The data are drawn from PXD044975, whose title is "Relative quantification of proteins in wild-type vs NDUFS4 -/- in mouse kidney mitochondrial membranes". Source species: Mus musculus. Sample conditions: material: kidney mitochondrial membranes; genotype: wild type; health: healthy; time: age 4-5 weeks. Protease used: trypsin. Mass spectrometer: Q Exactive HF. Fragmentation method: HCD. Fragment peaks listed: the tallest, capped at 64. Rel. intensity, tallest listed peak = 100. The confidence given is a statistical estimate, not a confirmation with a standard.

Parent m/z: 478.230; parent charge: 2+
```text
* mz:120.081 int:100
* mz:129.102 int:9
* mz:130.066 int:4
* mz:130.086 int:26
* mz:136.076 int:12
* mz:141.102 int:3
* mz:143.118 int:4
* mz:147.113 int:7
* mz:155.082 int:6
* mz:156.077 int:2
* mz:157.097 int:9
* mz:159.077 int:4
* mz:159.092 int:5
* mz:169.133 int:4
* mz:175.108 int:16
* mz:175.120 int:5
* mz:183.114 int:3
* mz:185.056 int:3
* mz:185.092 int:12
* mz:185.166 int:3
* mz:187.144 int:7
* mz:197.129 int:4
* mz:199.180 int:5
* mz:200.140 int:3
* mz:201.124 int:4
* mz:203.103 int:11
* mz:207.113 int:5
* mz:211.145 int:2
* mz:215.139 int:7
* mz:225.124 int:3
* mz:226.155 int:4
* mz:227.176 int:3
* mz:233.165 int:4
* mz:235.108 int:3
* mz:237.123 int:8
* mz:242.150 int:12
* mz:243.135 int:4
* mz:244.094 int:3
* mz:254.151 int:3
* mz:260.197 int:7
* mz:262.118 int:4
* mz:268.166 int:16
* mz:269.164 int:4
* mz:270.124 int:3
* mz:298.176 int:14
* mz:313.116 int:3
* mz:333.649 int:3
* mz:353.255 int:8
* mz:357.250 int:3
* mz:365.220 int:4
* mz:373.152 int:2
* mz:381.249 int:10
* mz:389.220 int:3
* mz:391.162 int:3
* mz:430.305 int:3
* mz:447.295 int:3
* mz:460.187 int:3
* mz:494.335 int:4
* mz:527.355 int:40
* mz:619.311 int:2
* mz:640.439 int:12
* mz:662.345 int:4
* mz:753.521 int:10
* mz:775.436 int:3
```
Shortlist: unassigned
Observed mass: 954.445 Da